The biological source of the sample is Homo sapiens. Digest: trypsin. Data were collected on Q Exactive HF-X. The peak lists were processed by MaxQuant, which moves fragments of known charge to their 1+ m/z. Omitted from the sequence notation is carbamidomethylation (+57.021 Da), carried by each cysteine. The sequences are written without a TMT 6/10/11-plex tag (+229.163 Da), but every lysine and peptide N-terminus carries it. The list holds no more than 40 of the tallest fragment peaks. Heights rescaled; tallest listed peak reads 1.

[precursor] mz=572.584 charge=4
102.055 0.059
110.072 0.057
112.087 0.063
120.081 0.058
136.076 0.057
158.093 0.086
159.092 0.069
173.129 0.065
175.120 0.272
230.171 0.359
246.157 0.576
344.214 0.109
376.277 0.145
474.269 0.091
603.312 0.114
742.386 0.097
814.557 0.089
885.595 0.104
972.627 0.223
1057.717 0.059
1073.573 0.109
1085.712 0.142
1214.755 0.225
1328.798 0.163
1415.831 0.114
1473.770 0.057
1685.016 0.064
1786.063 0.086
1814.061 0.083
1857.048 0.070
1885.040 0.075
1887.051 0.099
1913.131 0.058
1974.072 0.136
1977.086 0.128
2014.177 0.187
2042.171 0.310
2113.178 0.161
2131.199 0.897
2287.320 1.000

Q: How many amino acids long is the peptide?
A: The peptide has 16 residues.

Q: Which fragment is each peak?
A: 102.055 immonium E, 112.087 immonium R-NH3, 158.093 y1-NH3+, 175.120 y1+, 230.171 intact tag, 246.157 y2+, 344.214 b1+, 474.269 y4+, 603.312 y5+, 742.386 y6-NH3+, 814.557 b3+, 885.595 b4+, 972.627 b5+, 1057.717 a6+, 1073.573 y9+, 1085.712 b6+, 1214.755 b7+, 1328.798 b8+, 1415.831 b9+, 1473.770 y13+, 1685.016 b11+, 1786.063 a12+, 1814.061 b12+, 1913.131 b13+, 2014.177 a14+, 2042.171 b14+, 2287.320 parent+

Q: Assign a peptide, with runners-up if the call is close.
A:
1. NLKASLENSLREVEAR (0.99)

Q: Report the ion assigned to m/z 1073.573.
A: The peak at m/z 1073.573 is assigned to y9+, which represents the last 9 residues (NSLREVEAR), charge 1+.

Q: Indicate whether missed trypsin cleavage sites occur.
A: 2, namely after K3 and R11.

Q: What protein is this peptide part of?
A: Keratin, type I cytoskeletal 18 (KRT18, P05783), residues 315 to 330.